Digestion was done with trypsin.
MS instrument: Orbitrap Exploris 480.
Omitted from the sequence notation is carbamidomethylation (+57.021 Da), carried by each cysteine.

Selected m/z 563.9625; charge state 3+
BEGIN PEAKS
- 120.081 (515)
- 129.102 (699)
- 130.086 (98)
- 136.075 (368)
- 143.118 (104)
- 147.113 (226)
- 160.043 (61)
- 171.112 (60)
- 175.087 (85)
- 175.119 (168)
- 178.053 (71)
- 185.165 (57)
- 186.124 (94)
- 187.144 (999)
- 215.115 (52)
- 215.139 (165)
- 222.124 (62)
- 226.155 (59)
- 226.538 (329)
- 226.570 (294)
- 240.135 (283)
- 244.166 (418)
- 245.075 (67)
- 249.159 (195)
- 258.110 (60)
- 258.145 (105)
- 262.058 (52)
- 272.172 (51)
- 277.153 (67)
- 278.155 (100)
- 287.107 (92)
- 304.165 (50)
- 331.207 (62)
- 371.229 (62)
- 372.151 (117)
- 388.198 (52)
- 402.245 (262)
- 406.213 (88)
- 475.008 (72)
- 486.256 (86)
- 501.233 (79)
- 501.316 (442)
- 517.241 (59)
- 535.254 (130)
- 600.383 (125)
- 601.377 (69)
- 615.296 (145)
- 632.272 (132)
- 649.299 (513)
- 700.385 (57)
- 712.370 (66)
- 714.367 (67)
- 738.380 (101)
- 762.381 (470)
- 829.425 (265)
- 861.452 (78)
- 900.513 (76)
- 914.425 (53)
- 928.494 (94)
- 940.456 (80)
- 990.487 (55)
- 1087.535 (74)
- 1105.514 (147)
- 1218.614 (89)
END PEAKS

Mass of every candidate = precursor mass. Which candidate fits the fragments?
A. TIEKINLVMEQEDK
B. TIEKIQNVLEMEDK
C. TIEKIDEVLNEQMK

TIEKIDEVLNEQMK, choice C.

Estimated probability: 0.99
Ion assignments: 147.11 y1 | 278.16 y2 | 406.21 y3 | 535.25 y4 | 649.30 y5 | 762.38 y6 | 861.45 y7 | 990.49 y8 | 1105.51 y9 | 1218.61 y10 | 738.38 y12^2 | 215.14 b2 | 700.39 b6 | 829.43 b7 | 928.49 b8 | 129.10 y1-H2O | 130.09 y1-NH3 | 388.20 y3-H2O | 517.24 y4-H2O | 632.27 y5-NH3 | 187.14 a2 | 371.23 int. IEK | 372.15 int. NEQ | 486.26 int. EKID
Likely co-fragmented peptide: YIAKEYGNFVVAVGR/3 at m/z 562.64, with 175.12 y1 | 277.15 b2 | 331.21 y3 | 402.25 y4 | 501.32 y5 | 600.38 y6